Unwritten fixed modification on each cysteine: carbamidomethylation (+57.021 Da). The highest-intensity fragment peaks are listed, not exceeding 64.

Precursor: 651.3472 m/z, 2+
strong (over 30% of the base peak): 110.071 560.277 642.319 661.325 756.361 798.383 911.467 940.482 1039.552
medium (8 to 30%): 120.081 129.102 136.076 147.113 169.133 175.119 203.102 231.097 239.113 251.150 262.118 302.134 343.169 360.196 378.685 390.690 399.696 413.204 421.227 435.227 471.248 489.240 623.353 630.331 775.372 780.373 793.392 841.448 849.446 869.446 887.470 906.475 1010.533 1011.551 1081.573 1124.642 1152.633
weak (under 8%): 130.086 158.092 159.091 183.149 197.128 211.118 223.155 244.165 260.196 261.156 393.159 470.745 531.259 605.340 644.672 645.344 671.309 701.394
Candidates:
1) TEALWNVQVNK	probable, 90%
PTMs: none; Molecular formula: C58H92N16O18; Calculated mass: 1300.6776 Da; Matched intensity: 12%; Backbone bonds with an ion: 6 of 10
Peak assignments:
- y1-H2O, 129.102
- b2, 231.097
- b3, 302.134
- a2, 203.102
- y7, 887.470
- y1, 147.113
- y1-NH3, 130.086
- imm(W), 159.091
- y6, 701.394
- y2, 261.156

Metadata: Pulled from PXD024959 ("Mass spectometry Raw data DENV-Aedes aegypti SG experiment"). Organisms in this study: Aedes aegypti and Dengue virus. Digestion enzyme: trypsin.